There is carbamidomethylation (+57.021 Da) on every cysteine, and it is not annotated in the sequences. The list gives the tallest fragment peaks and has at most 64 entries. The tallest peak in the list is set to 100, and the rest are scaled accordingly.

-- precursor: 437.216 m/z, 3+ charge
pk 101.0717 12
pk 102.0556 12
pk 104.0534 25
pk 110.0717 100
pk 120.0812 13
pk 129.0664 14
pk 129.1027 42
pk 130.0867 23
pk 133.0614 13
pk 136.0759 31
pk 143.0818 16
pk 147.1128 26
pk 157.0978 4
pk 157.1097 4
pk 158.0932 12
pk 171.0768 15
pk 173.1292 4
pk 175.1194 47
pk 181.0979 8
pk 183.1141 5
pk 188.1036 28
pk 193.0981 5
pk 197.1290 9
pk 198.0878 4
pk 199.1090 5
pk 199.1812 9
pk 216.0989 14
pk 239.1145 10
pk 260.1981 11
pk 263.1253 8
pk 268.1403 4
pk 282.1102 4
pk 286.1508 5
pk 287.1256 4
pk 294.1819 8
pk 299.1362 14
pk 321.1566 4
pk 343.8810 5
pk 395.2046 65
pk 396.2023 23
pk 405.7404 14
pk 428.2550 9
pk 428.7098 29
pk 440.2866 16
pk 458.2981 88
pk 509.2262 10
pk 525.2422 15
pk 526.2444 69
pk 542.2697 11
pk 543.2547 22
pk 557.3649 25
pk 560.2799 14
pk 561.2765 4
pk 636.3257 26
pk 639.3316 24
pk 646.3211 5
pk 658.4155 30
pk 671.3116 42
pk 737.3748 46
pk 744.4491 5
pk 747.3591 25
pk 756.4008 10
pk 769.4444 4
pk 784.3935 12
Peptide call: ERQEQLMGYR [99%]
Modified residues: none
Intensity explained: 37%
Bond coverage: 6 of 9
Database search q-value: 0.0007
Observed mass: 1308.626 Da
Fragment ions: y1 = 175.1194 | y3 = 395.2046 | y4 = 526.2444 | y5 = 639.3316 | b2 = 286.1508 | b4 = 543.2547 | b5 = 671.3116 | b6 = 784.3935 | y1-H2O = 157.1097 | y1-NH3 = 158.0932 | y2-NH3 = 321.1566 | b2-H2O = 268.1403 | b3-H2O = 396.2023 | b4-H2O = 525.2422 | b4-H2O++ = 263.1253 | a1 = 102.0556 | a6 = 756.4008 | int RQEQ = 542.2697 | imm(Q) = 101.0717 | imm(M) = 104.0534 | imm(Y) = 136.0759

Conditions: The sample originates from Homo sapiens. The sample: strain: K562; genotype: expressing GFP-RING1B; treatment: vehicle (DMSO); extract: GFP-Trap pull-down. The proteins were cleaved with trypsin. Instrument: Q Exactive; fragmentation: HCD.